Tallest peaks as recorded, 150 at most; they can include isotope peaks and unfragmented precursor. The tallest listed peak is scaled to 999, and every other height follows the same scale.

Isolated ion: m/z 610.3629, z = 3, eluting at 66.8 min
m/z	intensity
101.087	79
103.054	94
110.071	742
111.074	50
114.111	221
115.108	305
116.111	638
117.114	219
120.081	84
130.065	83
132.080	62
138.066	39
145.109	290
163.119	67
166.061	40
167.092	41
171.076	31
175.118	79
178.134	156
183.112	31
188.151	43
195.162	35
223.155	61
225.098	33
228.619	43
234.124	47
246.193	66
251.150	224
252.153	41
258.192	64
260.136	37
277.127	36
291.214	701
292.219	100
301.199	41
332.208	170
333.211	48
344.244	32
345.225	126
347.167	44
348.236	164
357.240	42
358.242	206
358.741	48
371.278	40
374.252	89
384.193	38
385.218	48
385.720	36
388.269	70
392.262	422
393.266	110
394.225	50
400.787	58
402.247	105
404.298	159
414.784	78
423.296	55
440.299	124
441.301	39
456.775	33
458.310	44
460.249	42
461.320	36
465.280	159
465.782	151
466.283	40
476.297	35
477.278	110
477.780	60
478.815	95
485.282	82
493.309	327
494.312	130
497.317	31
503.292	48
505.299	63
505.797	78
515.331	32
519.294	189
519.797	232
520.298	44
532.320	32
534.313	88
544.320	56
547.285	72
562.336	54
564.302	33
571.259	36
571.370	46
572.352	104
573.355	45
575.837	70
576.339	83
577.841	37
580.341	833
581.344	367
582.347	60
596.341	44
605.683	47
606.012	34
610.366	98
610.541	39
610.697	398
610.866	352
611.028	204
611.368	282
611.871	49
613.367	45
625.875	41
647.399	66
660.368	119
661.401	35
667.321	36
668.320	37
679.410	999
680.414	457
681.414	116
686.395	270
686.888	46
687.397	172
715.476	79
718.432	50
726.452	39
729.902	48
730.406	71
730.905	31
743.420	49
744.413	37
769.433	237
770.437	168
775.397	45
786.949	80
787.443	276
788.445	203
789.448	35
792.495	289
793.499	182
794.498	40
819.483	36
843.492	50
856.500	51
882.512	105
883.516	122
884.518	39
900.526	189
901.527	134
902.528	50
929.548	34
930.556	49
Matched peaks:
291.214 → y1 +K(+144.10)
392.262 → y2 +T
493.309 → y3 +T
580.341 → y4 +S
679.410 → y5 +V
792.495 → y6 +L
929.548 → y7 +H
465.280 → y7(2+)
729.902 → y13(2+)
258.192 → b1 +(+144.10)-L
371.278 → b2 +L
458.310 → b3 +S
515.331 → b4 +G
572.352 → b5 +G
686.395 → b6 +N
787.443 → b7 +T
900.526 → b8 +L
519.294 → b9(2+) +H
575.837 → b10(2+) +L
374.252 → y2-H2O
562.336 → y4-H2O
661.401 → y5-H2O
440.299 → b3-H2O
497.317 → b4-H2O
769.433 → b7-H2O
882.512 → b8-H2O
660.368 → b12-NH3(2+)
610.366 → p(3+)
223.155 → internal LH-CO
251.150 → internal LH
110.071 → H immonium
145.109 → cleaved tag
114.111 → tag reporter
115.108 → tag reporter
116.111 → tag reporter
117.114 → tag reporter
111.074 → H immonium 13C
252.153 → internal LH 13C
292.219 → y1 13C
393.266 → y2 13C
441.301 → b3-H2O 13C
465.782 → y7(2+) 13C
466.283 → y7(2+) 13C2
494.312 → y3 13C
519.797 → b9(2+) 13C
520.298 → b9(2+) 13C2
573.355 → b5 13C
576.339 → b10(2+) 13C
581.344 → y4 13C
582.347 → y4 13C2
680.414 → y5 13C
681.414 → y5 13C2
687.397 → b6 13C
730.406 → y13(2+) 13C
730.905 → y13(2+) 13C2
770.437 → b7-H2O 13C
788.445 → b7 13C
789.448 → b7 13C2
793.499 → y6 13C
794.498 → y6 13C2
901.527 → b8 13C
902.528 → b8 13C2
First choice: (+144.10)-LLSGGNTLHLVSTTK(+144.10) 0.99
Modified residues: an iTRAQ 4-plex tag on the N-terminus and an iTRAQ 4-plex tag on K15; Elemental formula: C75[13C]6H141N21[15N]2O24; Error: +0.4 ppm; Matched intensity: 65%; Bond coverage: 14 of 14; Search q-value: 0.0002; Source protein: Apolipoprotein B-100 (APOB, P04114); Organism: Homo sapiens; Residues whose order the peaks leave open: none

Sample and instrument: The sample was prepared from Homo sapiens. Recorded for this sample: material: brain vessel tissue; groups in itraq mix: control and three intracranial aneurysm subgroups (pooled). The proteins were cleaved with trypsin. Note that the data were acquired on LTQ Orbitrap with HCD fragmentation.